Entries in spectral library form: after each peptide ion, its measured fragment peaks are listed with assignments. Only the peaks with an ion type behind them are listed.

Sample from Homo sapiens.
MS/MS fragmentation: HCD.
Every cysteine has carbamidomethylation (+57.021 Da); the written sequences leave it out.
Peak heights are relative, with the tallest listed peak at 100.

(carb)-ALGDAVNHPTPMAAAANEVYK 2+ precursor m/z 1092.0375
129.102	21	y1-H2O
130.086	12	y1-NH3
136.076	14	immonium Y
147.113	25	y1
228.134	21	b2
235.119	10	HP internal
244.093	26	NE internal
252.109	19	NH internal
285.156	17	b3
286.140	18	LGD internal
300.137	14	PMA internal
310.176	100	y2
315.130	25	ANE internal
343.161	14	NEV internal
357.177	31	LGDA internal
371.175	11	PMAA internal
400.182	52	b4
409.244	31	y3
471.219	67	b5
520.277	11	y4-H2O
538.289	13	y4
569.278	10	PTPMAA internal
570.287	29	b6
624.295	23	b12^2
651.307	11	b13-NH3^2
652.329	17	y5
659.813	16	b13^2
695.335	15	b14^2
723.367	23	y6
793.399	12	a8
794.405	14	y7
804.371	12	b8-NH3
821.390	17	b8
865.439	14	y8
892.452	10	y17^2
1019.493	22	b10
1164.571	39	y11
1265.630	10	y12
1318.627	13	b13
1362.672	80	y13
1460.711	11	b15
1613.776	13	y15
P(correct): 0.90

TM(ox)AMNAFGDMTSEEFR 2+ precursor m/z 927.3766
219.080	6	M(ox)A internal
249.090	32	b2
320.128	67	b3
322.188	10	y2
451.168	8	b4
548.182	23	b5-NH3
619.223	11	b6-NH3
667.310	10	y5
768.350	11	y6
899.396	24	y7
1014.415	11	y8
1071.441	100	y9
1218.515	100	y10
1289.543	28	y11
1386.582	9	y12-NH3
1403.586	57	y12
1534.619	21	y13
1605.673	22	y14
P(correct): 0.99

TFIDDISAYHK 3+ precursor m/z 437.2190
120.081	24	immonium F
129.102	11	y1-H2O
130.086	5	y1-NH3
131.082	10	SA-CO internal
136.076	10	immonium Y
147.113	7	y1
159.076	5	SA internal
183.113	5	IS-H2O internal
201.124	16	IS internal
221.128	100	a2
229.118	13	ID internal
231.061	3	DD internal
233.165	22	FI-CO internal
249.123	26	b2
261.159	5	FI internal
266.161	17	y2-H2O
273.134	5	YH-CO internal
284.172	32	y2
301.129	15	YH internal
344.145	23	IDD internal
362.207	3	b3
372.167	5	AYH internal
376.187	3	FID internal
447.235	15	y3
459.200	7	SAYH internal
491.215	3	FIDD internal
518.273	11	y4
587.295	4	y5-H2O
605.304	43	y5
718.390	6	y6
833.415	12	y7
930.436	4	y8-H2O
948.443	25	y8
P(correct): 0.99

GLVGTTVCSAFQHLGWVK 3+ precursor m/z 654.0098
110.071	12	immonium H
120.081	27	immonium F
129.102	13	y1-H2O
133.043	15	immonium C(cam)
143.118	100	a2
147.113	12	y1
159.091	12	immonium W
171.113	59	b2
489.280	13	y4
602.361	14	y5
666.827	21	y11^2
716.360	17	y12^2
739.421	22	y6
766.886	10	y13^2
767.385	14	y13^2 iso1
817.398	10	y14^2
837.415	11	y15-NH3^2
845.917	31	y15^2
867.471	11	y7
895.449	10	y16^2
1014.544	15	y8
1172.617	23	y10
1332.654	21	y11
P(correct): 0.99